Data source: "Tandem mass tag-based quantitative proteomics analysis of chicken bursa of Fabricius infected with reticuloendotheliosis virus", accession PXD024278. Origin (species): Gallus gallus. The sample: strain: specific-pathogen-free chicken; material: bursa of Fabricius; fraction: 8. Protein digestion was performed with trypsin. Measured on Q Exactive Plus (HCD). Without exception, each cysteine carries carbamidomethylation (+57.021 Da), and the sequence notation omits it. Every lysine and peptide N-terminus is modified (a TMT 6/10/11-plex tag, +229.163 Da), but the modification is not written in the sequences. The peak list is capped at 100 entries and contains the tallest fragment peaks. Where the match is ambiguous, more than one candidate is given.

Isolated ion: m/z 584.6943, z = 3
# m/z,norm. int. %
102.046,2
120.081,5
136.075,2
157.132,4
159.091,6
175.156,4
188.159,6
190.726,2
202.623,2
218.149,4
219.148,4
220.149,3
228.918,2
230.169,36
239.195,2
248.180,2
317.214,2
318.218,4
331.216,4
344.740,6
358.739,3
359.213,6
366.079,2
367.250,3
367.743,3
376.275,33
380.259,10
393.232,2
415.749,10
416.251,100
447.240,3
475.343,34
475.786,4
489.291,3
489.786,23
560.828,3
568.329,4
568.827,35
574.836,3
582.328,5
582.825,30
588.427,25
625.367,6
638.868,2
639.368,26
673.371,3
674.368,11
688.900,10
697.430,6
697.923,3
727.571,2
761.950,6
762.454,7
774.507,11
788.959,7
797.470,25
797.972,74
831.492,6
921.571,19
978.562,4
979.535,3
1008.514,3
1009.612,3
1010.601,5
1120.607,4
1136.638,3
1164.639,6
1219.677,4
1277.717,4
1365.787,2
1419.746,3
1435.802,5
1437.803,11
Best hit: EKDFWLVK (99%)
Chemical formula: C76[13C]12H137N14[15N]3O19
Mass error: +1.2 ppm
Share of listed intensity explained: 55%
Backbone bonds with an ion: 7 of 7
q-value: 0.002
Specificity: one end was not made by the enzyme
Explained peaks: immonium F = 120.08; immonium W = 159.09; whole tag = 230.17; a1 = 331.22; b2²⁺ = 358.74; b1 = 359.21; y1 = 376.28; b3²⁺ = 416.25; int FWL = 447.24; y2 = 475.34; b4²⁺ = 489.79; b5²⁺ = 582.83; y3 = 588.43; b6²⁺ = 639.37; b7²⁺ = 688.90; y7²⁺ = 697.43; y4 = 774.51; b3 = 831.49; y5 = 921.57; b4 = 978.56; b5 = 1164.64; b6 = 1277.72